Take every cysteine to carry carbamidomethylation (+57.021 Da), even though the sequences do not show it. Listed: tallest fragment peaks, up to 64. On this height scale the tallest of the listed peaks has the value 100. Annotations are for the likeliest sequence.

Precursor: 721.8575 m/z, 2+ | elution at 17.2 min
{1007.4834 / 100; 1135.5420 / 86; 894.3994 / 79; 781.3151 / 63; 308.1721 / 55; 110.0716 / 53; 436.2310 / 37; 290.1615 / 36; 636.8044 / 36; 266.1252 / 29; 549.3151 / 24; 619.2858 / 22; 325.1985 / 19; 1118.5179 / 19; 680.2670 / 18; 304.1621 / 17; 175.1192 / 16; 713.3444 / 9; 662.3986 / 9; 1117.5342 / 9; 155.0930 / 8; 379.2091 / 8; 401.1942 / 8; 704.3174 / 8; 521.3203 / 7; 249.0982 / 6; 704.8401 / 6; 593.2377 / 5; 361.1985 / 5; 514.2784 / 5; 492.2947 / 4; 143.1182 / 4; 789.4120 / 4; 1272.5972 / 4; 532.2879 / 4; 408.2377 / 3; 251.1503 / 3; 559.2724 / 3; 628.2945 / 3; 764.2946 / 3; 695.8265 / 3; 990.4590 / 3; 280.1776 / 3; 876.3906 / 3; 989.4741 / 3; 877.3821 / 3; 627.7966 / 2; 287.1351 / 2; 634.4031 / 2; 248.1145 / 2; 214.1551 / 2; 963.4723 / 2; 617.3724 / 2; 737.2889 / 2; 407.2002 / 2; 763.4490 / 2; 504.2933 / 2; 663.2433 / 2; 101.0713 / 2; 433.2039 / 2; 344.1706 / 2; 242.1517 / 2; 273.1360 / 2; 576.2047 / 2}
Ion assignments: 101.07 imm(Q), 110.07 imm(H), 143.12 a(2), 175.12 y(1), 214.16 int(QL-CO), 242.15 int(QL), 251.15 int(LH), 266.13 int(HQ), 280.18 a(3), 287.14 y(2)-NH3, 290.16 b(3)-H2O, 304.16 y(2), 308.17 b(3), 379.21 int(LHQ), 408.24 a(4), 433.20 y(3), 436.23 b(4), 492.29 int(LHQL), 521.32 a(5), 532.29 b(5)-NH3, 549.32 b(5), 559.27 y(9)-H2O++, 576.20 y(4)-NH3, 593.24 y(4), 627.80 y(10)-H2O++, 628.29 y(10)-NH3++, 634.40 a(6), 636.80 y(10)++, 662.40 b(6), 663.24 y(5)-NH3, 680.27 y(5), 713.34 prec-NH3++, 763.45 b(7), 764.29 y(6)-NH3, 781.32 y(6), 876.39 y(7)-H2O, 894.40 y(7), 989.47 y(8)-H2O, 990.46 y(8)-NH3, 1007.48 y(8), 1117.53 y(9)-H2O, 1118.52 y(9)-NH3, 1135.54 y(9), 1272.60 y(10)
Leading candidate: GLHQLITSCEER
Match confidence: 99%
Other candidates: none close
PTMs: only the fixed ones; Formula: C59H99N19O21S; Precursor mass error: +1.4 ppm; Bond coverage: 10 of 11; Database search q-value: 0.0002; Species: Vibrio cholerae; Stretches of unproven order: G1-L2

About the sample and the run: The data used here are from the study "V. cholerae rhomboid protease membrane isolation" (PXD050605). This sample is of Vibrio cholerae O1 biovar El Tor str. N16961 origin. The protease here was trypsin. These spectra were measured on Orbitrap Fusion Lumos.